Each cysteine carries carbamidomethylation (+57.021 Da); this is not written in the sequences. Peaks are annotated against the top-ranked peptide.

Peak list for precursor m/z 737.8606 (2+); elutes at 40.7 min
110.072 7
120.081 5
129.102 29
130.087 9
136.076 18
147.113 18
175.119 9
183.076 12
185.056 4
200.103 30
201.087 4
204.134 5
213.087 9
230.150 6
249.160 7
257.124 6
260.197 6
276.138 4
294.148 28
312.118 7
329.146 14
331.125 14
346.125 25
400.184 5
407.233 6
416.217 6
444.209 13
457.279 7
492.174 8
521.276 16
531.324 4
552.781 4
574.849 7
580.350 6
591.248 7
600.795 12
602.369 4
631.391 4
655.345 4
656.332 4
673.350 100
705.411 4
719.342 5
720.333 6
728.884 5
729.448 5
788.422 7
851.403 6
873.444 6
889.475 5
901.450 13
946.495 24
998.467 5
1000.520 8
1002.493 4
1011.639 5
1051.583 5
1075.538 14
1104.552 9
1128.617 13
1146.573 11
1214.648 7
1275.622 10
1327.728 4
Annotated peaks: 175.12 = y1+ +R; 531.32 = y5+; 788.42 = y8+ +DAA; 889.48 = y9+ +T; 946.50 = y10+ +G; 1075.54 = y11+ +E; 1146.57 = y12+ +A; 1275.62 = y13+ +E; 200.10 = b2+ +AQ; 329.15 = b3+ +E; 400.18 = b4+ +A; 183.08 = b2-NH3+; 312.12 = b3-NH3+
ID: AQEAEGTDAAAALTR 99%
Modified residues: none
Molecular formula: C59H99N19O25
Calculated mass: 1473.7059 Da
Precursor error: +0.5 ppm
Explained intensity: 23%
Bonds covered: 8 of 14
Protein match: Uncharacterized protein (Esi_0232_0045, D7FSF0)
Organism: Ectocarpus siliculosus
Measured neutral mass: 1473.707 Da

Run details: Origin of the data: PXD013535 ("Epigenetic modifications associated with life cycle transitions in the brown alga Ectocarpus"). Sampled organism(s): Ectocarpus siliculosus. Conditions of this sample: strain: Ec32; material: histones from isolated nuclei; extract: acid-extracted histones, SDS-PAGE gel band, protease digest. Protein digestion was performed with trypsin. The spectra come from Q Exactive HF-X, and fragmentation was by HCD.